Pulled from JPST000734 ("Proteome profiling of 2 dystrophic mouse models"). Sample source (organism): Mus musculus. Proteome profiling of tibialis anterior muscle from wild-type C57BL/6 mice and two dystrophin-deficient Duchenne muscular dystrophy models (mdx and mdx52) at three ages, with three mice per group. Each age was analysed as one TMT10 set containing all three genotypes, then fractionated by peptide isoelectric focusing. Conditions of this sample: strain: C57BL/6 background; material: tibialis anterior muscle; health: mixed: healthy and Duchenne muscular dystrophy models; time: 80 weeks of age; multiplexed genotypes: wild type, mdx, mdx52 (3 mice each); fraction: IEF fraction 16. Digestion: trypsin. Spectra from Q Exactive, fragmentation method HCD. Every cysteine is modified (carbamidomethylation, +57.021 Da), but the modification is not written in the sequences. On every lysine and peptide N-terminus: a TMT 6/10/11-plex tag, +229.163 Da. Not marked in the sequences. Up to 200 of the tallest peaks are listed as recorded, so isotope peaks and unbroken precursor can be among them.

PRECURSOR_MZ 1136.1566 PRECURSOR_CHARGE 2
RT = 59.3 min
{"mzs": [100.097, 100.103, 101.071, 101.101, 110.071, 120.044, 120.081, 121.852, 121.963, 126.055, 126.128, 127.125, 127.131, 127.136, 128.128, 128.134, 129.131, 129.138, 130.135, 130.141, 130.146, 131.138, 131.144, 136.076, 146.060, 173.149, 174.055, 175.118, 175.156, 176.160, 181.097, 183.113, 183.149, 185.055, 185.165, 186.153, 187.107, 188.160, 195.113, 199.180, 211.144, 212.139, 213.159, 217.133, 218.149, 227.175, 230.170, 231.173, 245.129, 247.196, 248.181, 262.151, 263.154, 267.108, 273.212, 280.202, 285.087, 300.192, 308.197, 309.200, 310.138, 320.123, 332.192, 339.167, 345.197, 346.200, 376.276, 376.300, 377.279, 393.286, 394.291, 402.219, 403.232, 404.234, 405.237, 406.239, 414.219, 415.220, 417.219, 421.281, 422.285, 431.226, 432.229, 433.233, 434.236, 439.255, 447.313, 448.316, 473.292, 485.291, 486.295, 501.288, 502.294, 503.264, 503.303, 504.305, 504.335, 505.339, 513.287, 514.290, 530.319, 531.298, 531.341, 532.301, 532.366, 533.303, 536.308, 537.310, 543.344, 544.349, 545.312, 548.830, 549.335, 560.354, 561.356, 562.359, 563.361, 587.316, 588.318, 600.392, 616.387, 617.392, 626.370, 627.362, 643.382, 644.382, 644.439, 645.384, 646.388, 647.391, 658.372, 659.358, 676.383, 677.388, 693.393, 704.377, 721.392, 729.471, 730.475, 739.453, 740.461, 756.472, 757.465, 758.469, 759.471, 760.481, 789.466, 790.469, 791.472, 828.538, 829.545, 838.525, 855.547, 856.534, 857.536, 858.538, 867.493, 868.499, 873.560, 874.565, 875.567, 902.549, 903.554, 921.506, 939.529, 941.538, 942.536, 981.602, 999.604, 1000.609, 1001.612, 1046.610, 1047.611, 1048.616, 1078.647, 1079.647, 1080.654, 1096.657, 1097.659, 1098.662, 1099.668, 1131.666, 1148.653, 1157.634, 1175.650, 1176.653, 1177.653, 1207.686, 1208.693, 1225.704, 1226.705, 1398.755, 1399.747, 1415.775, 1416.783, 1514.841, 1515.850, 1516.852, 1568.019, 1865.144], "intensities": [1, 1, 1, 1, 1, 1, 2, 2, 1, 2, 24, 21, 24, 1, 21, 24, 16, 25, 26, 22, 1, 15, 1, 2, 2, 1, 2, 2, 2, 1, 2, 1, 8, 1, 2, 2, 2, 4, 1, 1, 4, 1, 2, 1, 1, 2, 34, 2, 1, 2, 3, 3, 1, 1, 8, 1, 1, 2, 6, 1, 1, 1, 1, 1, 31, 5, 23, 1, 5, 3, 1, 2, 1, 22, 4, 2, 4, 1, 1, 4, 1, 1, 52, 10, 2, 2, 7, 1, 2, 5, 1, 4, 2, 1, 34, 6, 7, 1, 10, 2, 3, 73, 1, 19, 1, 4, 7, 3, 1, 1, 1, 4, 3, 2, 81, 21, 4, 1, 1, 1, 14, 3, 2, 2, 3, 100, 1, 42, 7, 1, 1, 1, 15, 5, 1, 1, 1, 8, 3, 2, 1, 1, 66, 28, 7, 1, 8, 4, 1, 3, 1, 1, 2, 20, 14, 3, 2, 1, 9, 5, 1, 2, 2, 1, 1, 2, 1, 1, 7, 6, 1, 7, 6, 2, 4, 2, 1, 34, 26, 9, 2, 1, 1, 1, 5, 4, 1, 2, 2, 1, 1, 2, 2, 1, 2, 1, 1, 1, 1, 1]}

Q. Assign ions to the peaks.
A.
376.276 → y1+ +K
447.313 → y2+ +A
504.335 → y3+ +G
561.356 → y4+ +G
676.383 → y5+ +D
789.466 → y6+ +I
902.549 → y7+ +I
999.604 → y8+ +P
1096.657 → y9+ +P
548.830 → y9++
1225.704 → y10+ +E
1415.775 → y11+ +W[+3.9949]
1514.841 → y12+ +V
345.197 → b1+ +D
432.229 → b2+ +S
531.298 → b3+ +V
644.382 → b4+ +L
757.465 → b5+ +L
856.534 → b6+ +V
1046.610 → b7+ +W[+3.9949]
1175.650 → b8+ +E
543.344 → y4-H2O+
658.372 → y5-H2O+
659.358 → y5-NH3+
981.602 → y8-H2O+
1078.647 → y9-H2O+
1207.686 → y10-H2O+
1398.755 → y11-NH3+
414.219 → b2-H2O+
513.287 → b3-H2O+
626.370 → b4-H2O+
739.453 → b5-H2O+
838.525 → b6-H2O+
1157.634 → b8-H2O+
404.234 → a2+
503.303 → a3+
616.387 → a4+
729.471 → a5+
828.538 → a6+
183.149 → PI-CO internal
185.165 → VL-CO internal
187.107 → SV internal
195.113 → PP internal
199.180 → LL-CO internal
211.144 → PI internal
213.159 → VL internal
227.175 → LL internal
300.192 → SVL internal
308.197 → PPI internal
320.123 → W[+3.9949]E internal
403.232 → LVW[+3.9949] internal
421.281 → PPII internal
439.255 → PIID internal
536.308 → PPIID internal
230.170 → whole tag
126.128 → reporter
127.125 → reporter
127.131 → reporter
127.136 → reporter
128.128 → reporter
128.134 → reporter
129.131 → reporter
129.138 → reporter
130.135 → reporter
130.141 → reporter
130.146 → reporter
131.138 → reporter
131.144 → reporter
231.173 → whole tag 13C
309.200 → PPI internal 13C
346.200 → b1+ 13C
377.279 → y1+ 13C
405.237 → a2+ 13C
406.239 → a2+ 13C2
415.220 → b2-H2O+ 13C
422.285 → PPII internal 13C
433.233 → b2+ 13C
434.236 → b2+ 13C2
448.316 → y2+ 13C
504.305 → a3+ 13C
505.339 → y3+ 13C
514.290 → b3-H2O+ 13C
532.301 → b3+ 13C
533.303 → b3+ 13C2
537.310 → PPIID internal 13C
549.335 → y9++ 13C
562.359 → y4+ 13C
563.361 → y4+ 13C2
617.392 → a4+ 13C
645.384 → b4+ 13C
646.388 → b4+ 13C2
647.391 → b4+ 13C3
677.388 → y5+ 13C
730.475 → a5+ 13C
740.461 → b5-H2O+ 13C
758.469 → b5+ 13C
759.471 → b5+ 13C2
760.481 → b5+ 13C3
790.469 → y6+ 13C
791.472 → y6+ 13C2
829.545 → a6+ 13C
857.536 → b6+ 13C
858.538 → b6+ 13C2
903.554 → y7+ 13C
1000.609 → y8+ 13C
1001.612 → y8+ 13C2
1047.611 → b7+ 13C
1048.616 → b7+ 13C2
1079.647 → y9-H2O+ 13C
1080.654 → y9-H2O+ 13C2
1097.659 → y9+ 13C
1098.662 → y9+ 13C2
1099.668 → y9+ 13C3
1176.653 → b8+ 13C
1177.653 → b8+ 13C2
1208.693 → y10-H2O+ 13C
1226.705 → y10+ 13C
1399.747 → y11-NH3+ 13C
1416.783 → y11+ 13C
1515.850 → y12+ 13C
1516.852 → y12+ 13C2

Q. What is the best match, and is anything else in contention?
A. DSVLLVW[+3.9949]EPPIIDGGAK
Match probability: 0.90

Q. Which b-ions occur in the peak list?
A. b1, b2, b3, b4, b5, b6, b7 and b8.

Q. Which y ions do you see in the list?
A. y1, y2, y3, y4, y5, y6, y7, y8, y9, y10, y11 and y12.